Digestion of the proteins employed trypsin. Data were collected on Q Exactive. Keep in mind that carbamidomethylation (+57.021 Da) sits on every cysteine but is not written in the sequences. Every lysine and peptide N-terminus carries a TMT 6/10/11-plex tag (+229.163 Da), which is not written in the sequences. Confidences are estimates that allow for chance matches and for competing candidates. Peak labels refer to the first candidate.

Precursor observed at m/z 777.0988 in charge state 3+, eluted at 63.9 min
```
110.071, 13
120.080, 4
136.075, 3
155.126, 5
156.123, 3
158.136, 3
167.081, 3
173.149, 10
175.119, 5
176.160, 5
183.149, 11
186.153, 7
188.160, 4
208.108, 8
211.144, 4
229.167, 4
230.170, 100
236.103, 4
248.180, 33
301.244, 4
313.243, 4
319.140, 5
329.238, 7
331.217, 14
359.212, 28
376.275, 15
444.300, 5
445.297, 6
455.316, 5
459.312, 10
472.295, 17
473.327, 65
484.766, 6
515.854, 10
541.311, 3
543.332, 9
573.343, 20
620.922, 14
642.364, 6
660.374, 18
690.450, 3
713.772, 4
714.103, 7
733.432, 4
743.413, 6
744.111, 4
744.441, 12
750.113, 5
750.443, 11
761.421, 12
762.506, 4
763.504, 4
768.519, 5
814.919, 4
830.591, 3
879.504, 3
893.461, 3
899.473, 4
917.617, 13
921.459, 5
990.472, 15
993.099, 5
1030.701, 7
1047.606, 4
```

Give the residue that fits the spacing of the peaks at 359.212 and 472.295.
The observed gap, 113.083, agrees with the residue mass of leucine or isoleucine (L/I), 113.084.

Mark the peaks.
- 376.275: y1
- 473.327: y2
- 830.591: y3
- 917.617: y4
- 459.312: y4++
- 1030.701: y5
- 515.854: y5++
- 359.212: b1
- 472.295: b2
- 455.316: y2-H2O
- 331.217: a1
- 444.300: a2
- 573.343: a3
- 110.071: Imm-H
- 230.170: whole tag

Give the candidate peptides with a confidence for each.
ELEHWDEMLSKPK (confidence 99%)

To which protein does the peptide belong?
Synaptotagmin-15B (SYT15B, X6R8R1), residues 447 to 459; number of other genes with the same peptide: 1.

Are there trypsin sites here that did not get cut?
None were missed.

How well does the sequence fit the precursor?
The m/z should be 777.0992 in theory, so the error is -0.5 ppm.

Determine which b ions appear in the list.
b1 and b2.